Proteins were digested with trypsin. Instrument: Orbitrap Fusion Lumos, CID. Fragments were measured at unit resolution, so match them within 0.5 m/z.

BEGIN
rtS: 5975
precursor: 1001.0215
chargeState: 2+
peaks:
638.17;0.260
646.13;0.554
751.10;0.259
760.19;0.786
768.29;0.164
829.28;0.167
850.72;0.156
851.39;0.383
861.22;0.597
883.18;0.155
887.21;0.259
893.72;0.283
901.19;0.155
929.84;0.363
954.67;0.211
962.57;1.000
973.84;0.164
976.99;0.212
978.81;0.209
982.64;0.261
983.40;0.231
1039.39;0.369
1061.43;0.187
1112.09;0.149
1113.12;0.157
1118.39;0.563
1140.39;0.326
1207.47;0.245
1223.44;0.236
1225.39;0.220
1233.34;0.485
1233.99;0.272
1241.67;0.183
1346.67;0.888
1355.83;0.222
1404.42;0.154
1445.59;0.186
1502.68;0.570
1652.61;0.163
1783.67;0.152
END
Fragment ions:
646.13,y6
760.19,y7 +N
861.22,y8 +T
962.57,y9 +T
1061.43,y10 +V
1118.39,y11 +G
1233.34,y12 +D
1346.67,y13 +L
1445.59,y14 +V
1502.68,y15 +G
901.19,y18(2+) +NAL
768.29,b8
883.18,b9 +D
1039.39,b11 +GV
1140.39,b12 +T
1241.67,b13 +T
1652.61,b17
1783.67,b18 +M
638.17,b7-NH3
751.10,b8-NH3
1223.44,b13-H2O
Peptide call: EANALGVLDGVTTNPSLMAK
Probability: 0.99
Modifications: none; Molecular formula: C85H145N23O30S; Theoretical neutral mass: 2000.0248 Da; Mass error: +1.8 ppm; Cleavages seen: 13 of 19; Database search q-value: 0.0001; Measured neutral mass: 2000.028 Da